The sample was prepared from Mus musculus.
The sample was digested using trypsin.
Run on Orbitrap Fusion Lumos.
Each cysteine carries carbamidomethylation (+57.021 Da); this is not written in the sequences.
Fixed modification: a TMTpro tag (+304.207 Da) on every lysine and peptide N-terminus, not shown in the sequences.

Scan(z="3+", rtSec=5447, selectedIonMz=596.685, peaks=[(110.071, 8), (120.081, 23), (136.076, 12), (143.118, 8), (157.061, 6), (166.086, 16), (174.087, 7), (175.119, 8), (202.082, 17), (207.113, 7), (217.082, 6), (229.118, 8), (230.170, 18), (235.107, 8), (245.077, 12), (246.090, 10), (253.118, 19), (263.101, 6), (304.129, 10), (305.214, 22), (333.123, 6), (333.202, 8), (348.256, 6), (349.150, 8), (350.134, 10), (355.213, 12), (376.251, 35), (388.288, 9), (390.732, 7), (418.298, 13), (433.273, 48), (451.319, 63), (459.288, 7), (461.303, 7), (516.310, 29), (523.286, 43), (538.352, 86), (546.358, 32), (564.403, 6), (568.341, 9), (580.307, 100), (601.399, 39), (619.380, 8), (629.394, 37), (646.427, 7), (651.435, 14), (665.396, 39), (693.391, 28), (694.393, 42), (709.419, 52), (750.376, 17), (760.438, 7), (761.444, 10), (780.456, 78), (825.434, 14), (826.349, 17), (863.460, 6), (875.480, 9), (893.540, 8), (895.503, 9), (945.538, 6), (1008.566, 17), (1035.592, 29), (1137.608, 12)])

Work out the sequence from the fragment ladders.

The precursor appears at m/z 596.685 with charge 3+; its neutral mass is 1787.033 Da.

The y series is read from the C-terminus and starts from water plus a proton (19.018):
y1 451.319: +432.301 = K(+304.21)
y2 538.352: +87.033 = S
y3 651.435: +113.083 = L/I
y5 895.503: +244.068 = possibly D + E
Final y -> MH+: 892.54 = a stretch of undetermined residues

b ions in order from the N-terminus, measured from a proton (1.007):
b1 433.273: +432.266 = Q with the terminal +304.21
b3 709.419: +276.146 = possibly L/I + Y
b4 780.456: +71.037 = A
b5 893.540: +113.084 = L/I
b6 1008.566: +115.026 = D
b7 1137.608: +129.042 = E
Whole peptide (MH+, less water) minus the last b ion: 632.42 = a stretch of undetermined residues

Sequence with mass gaps: Q<276.146>ALDELSK. Read L as L or I.

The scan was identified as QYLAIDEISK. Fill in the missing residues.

YL weighs 276.147, for the gap of 276.146.
Calculated mass 1787.033 Da; observed 1787.033 Da.

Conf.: near certain
Interpreted peaks:
136.076 imm(Y)
305.214 tag ion
433.273 b1
451.319 y1
538.352 y2
568.341 a2
651.435 y3
709.419 b3
780.456 b4
893.540 b5
895.503 y5
1008.566 b6
1137.608 b7